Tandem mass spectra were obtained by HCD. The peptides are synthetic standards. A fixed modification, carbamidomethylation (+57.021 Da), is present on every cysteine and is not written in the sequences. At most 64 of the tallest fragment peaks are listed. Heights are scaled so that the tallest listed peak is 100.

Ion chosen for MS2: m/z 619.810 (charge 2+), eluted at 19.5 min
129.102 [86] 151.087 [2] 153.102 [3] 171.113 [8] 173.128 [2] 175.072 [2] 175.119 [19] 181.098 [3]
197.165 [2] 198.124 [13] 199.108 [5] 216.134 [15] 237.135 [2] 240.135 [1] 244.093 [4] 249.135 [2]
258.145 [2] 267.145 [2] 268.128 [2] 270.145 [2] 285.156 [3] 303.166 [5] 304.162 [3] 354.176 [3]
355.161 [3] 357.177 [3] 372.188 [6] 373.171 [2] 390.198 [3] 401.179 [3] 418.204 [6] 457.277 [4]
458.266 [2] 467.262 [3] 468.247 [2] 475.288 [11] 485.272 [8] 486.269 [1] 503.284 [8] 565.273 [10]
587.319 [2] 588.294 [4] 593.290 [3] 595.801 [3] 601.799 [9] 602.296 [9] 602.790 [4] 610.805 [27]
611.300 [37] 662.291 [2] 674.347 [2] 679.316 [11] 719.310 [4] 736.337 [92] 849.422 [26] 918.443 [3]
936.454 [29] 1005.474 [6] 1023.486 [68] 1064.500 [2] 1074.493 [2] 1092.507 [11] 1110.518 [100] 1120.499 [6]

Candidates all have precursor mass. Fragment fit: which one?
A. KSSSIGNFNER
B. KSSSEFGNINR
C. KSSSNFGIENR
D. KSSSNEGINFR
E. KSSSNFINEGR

A, namely KSSSIGNFNER. For the b and y ions, the match counts are 16 for A, 9 for B, 10 for C, 9 for D and 9 for E.

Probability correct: 99%
Ion assignments: 171.113: internal-IG, 175.072: internal-SS, 175.119: y1, 198.124: b2-H2O, 199.108: b2-NH3, 216.134: b2, 240.135: internal-SIG-H2O, 244.093: internal-NE, 258.145: internal-SIG, 285.156: b3-H2O, 303.166: b3, 304.162: y2, 372.188: b4-H2O, 373.171: b4-NH3, 390.198: b4, 401.179: y3-NH3, 418.204: y3, 475.288: a5, 485.272: b5-H2O, 503.284: b5, 565.273: y4, 610.805: precursor-H2O++, 611.300: precursor-NH3++, 662.291: y5-NH3, 674.347: b7, 679.316: y5, 719.310: y6-NH3, 736.337: y6, 849.422: y7, 936.454: y8, 1005.474: y9-H2O, 1023.486: y9, 1064.500: b10, 1092.507: y10-H2O, 1110.518: y10